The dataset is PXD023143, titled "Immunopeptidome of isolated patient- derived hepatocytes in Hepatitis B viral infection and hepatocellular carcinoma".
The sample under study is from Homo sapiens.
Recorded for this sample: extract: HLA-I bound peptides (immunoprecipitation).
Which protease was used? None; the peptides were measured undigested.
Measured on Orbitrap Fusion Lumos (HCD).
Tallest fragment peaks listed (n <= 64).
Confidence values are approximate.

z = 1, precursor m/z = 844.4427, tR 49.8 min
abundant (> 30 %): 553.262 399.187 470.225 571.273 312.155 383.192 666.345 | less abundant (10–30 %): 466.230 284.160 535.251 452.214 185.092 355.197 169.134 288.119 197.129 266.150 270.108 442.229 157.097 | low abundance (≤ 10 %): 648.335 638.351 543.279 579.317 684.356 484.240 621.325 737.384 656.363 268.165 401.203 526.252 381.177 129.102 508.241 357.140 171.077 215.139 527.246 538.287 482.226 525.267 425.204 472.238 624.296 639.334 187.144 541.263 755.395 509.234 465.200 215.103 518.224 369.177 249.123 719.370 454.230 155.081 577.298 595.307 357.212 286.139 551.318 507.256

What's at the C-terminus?
Alanine, A.

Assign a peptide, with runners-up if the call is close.
SPVDATIAA
Probability correct: 99%
Could also be: nothing close

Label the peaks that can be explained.
157.097 (a2); 169.134 (PV-CO internal); 185.092 (b2); 187.144 (TI-CO internal); 197.129 (PV internal); 215.103 (VD internal); 215.139 (TI internal); 270.108 (DAT-H2O internal); 284.160 (b3); 286.139 (VDA internal); 288.119 (DAT internal); 312.155 (PVD internal); 357.212 (y4-H2O); 381.177 (b4-H2O); 383.192 (PVDA internal); 399.187 (b4); 401.203 (DATI internal); 442.229 (a5); 452.214 (b5-H2O); 470.225 (b5); 484.240 (PVDAT internal); 543.279 (y6-H2O); 553.262 (b6-H2O); 571.273 (b6); 656.363 (a7); 666.345 (b7-H2O); 684.356 (b7); 737.384 (b8-H2O); 755.395 (b8)